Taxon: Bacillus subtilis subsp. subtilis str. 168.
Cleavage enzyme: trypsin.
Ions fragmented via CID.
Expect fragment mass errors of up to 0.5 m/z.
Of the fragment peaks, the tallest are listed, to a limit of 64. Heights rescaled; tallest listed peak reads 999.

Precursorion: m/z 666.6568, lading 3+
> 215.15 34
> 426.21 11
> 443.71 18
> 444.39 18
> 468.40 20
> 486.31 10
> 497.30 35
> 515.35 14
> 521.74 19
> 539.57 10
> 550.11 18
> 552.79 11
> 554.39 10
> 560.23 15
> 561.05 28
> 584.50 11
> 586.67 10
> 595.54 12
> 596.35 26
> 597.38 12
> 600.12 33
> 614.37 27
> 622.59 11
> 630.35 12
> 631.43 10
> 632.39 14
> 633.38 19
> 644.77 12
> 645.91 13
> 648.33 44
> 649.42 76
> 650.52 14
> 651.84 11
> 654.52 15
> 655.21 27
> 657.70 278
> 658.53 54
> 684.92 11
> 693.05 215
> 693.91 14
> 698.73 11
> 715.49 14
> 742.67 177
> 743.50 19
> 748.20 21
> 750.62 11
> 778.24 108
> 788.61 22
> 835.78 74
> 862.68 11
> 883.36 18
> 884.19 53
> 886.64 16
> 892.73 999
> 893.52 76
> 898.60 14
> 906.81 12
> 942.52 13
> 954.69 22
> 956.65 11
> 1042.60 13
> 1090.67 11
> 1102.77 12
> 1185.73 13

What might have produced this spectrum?
TINDAVADRPDDLTITMH (prob. 99%)

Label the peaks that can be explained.
600.12: y10^2+, 657.70: y11^2+ +D, 693.05: y12^2+ +A, 742.67: y13^2+ +V, 778.24: y14^2+ +A, 835.78: y15^2+ +D, 892.73: y16^2+ +N, 215.15: b2 +TI, 614.37: b6, 648.33: y11-18^2+, 497.30: b5-18, 596.35: b6-18, 597.38: b6-18 M+1

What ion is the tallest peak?
The peak at m/z 892.73 is assigned to y16^2+, which represents the last 16 residues (NDAVADRPDDLTITMH), charge 2+.

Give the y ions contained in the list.
y10, y11, y12, y13, y14, y15 and y16.

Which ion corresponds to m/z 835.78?
Assignment for m/z 835.78: y15^2+, i.e. the last 15 residues (DAVADRPDDLTITMH), charge 2+.